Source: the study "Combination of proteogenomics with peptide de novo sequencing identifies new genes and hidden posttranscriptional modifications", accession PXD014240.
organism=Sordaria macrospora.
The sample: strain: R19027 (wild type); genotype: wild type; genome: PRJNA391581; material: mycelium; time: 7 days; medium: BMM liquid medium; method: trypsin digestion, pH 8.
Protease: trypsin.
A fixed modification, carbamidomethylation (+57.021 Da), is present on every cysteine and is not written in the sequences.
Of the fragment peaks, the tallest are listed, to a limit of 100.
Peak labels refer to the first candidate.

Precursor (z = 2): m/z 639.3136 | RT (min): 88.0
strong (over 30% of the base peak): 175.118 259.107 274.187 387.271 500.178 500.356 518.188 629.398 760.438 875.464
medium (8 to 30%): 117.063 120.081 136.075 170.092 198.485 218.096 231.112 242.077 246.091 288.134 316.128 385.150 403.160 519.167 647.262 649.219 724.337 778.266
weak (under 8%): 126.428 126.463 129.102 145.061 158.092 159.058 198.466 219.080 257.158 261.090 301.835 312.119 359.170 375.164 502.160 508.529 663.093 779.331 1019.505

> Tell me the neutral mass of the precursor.
Computed: 1276.613 Da. Method: (m/z − 1.00728) × 2.

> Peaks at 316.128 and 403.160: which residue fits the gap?
Delta = 87.032; match: serine (S) (residue mass 87.032).

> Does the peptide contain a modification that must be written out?
Yes. Modification entry: cyclisation to pyroglutamate on the N-terminus.

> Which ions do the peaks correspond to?
175.118 y1 +R, 274.187 y2 +V, 387.271 y3 +L, 500.356 y4 +I, 629.398 y5 +E, 760.438 y6 +M, 875.464 y7 +D, 259.107 b2 +[-17.0265]-QF, 316.128 b3 +G, 403.160 b4 +S, 518.188 b5 +D, 778.266 b7 +ME, 158.092 y1-NH3, 257.158 y2-NH3, 385.150 b4-H2O, 500.178 b5-H2O, 231.112 a2, 288.134 a3, 375.164 a4, 145.061 GS internal, 261.090 ME internal, 120.081 imm F

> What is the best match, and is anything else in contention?
[-17.0265]-QFGSDMEILVR, probability 0.99